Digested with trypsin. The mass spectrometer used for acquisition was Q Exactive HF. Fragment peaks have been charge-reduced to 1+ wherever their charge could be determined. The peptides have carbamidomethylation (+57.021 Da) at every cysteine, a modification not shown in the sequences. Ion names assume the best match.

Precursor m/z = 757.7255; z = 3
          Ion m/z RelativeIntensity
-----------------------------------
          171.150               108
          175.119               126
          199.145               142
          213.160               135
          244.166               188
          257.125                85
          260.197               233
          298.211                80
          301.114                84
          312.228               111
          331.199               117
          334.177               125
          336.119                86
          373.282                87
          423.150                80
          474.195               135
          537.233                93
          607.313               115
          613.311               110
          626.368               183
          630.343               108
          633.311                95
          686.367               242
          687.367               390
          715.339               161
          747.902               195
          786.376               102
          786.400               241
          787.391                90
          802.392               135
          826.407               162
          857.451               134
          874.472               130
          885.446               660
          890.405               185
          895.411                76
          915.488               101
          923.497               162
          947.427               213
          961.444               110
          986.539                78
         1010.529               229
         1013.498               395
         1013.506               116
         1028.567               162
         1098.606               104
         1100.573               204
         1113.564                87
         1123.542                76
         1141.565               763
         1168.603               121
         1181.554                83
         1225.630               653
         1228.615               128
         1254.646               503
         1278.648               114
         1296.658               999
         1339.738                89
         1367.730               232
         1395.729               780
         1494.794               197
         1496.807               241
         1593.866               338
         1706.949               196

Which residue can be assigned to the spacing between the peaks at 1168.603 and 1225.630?
Between the peaks lies a gap of 57.027, matching glycine (G), for which the residue mass is 57.021.

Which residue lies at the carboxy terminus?
K, that is, lysine.

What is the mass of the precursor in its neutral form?
From (m/z − 1.00728) × 3 we get 2270.155 Da.

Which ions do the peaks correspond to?
244.166 is y2 +PK; 331.199 is y3 +S; 630.343 is y6 +GLE; 923.497 is y9 +HGV; 1010.529 is y10 +S; 1168.603 is y12 +GT; 1225.630 is y13 +G; 613.311 is y13++; 1296.658 is y14 +A; 1395.729 is y15 +V; 1494.794 is y16 +V; 747.902 is y16++; 1593.866 is y17 +V; 1706.949 is y18 +L; 1100.573 is y23++; 1278.648 is y14-H2O; 298.211 is int(VVV); 312.228 is int(LVV); 334.177 is int(GYL); 336.119 is int(DGY); 423.150 is int(SDGY)

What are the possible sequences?
AASDGYLVVVAGGTSHGVGLESPK, strong, 95%

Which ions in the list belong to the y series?
y2, y3, y6, y9, y10, y12, y13, y14, y15, y16, y17, y18 and y23.

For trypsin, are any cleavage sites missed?
None were missed.

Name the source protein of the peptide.
Alanine racemase (SRIMR7_19595, A0ABY3Z3F9), residues 241 to 264.

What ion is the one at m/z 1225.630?
You are looking at y13 at m/z 1225.630, which corresponds to the last 13 residues (GGTSHGVGLESPK), charge 1+.